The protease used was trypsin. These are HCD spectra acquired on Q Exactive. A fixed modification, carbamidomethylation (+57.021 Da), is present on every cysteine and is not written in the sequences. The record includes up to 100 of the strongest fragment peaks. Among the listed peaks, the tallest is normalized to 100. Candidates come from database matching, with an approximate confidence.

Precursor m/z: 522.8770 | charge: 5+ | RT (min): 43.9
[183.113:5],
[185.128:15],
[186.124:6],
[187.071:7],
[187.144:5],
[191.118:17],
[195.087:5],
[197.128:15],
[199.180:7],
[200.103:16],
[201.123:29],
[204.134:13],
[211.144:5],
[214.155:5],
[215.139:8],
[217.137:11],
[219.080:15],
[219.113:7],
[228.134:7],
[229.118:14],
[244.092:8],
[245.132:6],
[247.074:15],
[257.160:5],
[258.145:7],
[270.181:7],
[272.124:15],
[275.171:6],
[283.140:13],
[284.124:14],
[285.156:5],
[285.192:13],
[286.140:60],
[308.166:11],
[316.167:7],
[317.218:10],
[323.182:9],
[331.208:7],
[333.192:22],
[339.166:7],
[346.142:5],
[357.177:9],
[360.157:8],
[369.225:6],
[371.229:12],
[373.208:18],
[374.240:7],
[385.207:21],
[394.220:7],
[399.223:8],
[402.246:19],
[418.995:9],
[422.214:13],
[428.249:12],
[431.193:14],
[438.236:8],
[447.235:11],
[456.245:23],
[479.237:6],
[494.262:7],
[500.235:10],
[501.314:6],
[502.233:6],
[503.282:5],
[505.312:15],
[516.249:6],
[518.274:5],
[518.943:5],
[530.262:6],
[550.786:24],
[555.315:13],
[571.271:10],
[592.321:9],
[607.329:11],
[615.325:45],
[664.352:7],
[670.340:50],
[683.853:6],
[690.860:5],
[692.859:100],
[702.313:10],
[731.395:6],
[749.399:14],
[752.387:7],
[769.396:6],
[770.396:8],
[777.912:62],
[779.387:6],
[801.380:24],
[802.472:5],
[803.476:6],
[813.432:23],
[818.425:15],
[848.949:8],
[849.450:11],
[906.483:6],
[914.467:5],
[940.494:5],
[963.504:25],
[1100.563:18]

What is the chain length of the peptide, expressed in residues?
25 residues.

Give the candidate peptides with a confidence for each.
VADLGVDMLAAGIGNIHGKYPANWK [confident, 99%]

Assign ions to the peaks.
333.19	y2
447.24	y3
518.27	y4
615.33	y5
308.17	y5 2+
906.48	y7
963.50	y8
1100.56	y9
550.79	y9 2+
607.33	y10 2+
664.35	y11 2+
692.86	y12 2+
749.40	y13 2+
777.91	y14 2+
518.94	y14 3+
813.43	y15 2+
848.95	y16 2+
286.14	b3
399.22	b4
456.25	b5
555.32	b6
670.34	b7
801.38	b8
914.47	b9
316.17	y2-NH3
769.40	y14-NH3 2+
438.24	b5-H2O
258.15	a3
371.23	a4
428.25	a5
185.13	internal-LA
186.12	internal-GK
187.07	internal-AD
195.09	internal-HG
200.10	internal-AAG
201.12	internal-DL-CO
217.14	internal-ML-CO
219.08	internal-DM-CO
228.13	internal-NI
229.12	internal-DL
245.13	internal-ML
247.07	internal-DM
270.18	internal-LGV
272.12	internal-GVD
283.14	internal-PAN
285.16	internal-IGN
323.18	internal-HGK
346.14	internal-VDM
357.18	internal-ADLG
360.16	internal-DML
385.21	internal-DLGV
422.21	internal-GNIH
431.19	internal-DMLA
849.45	y16 2+ isotope

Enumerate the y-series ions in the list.
y2, y3, y4, y5, y7, y8, y9, y10, y11, y12, y13, y14, y15 and y16.

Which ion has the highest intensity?
mz=692.859; ion=y12 2+; description=the last 12 residues (GNIHGKYPANWK), charge 2+

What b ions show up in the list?
b3, b4, b5, b6, b7, b8 and b9.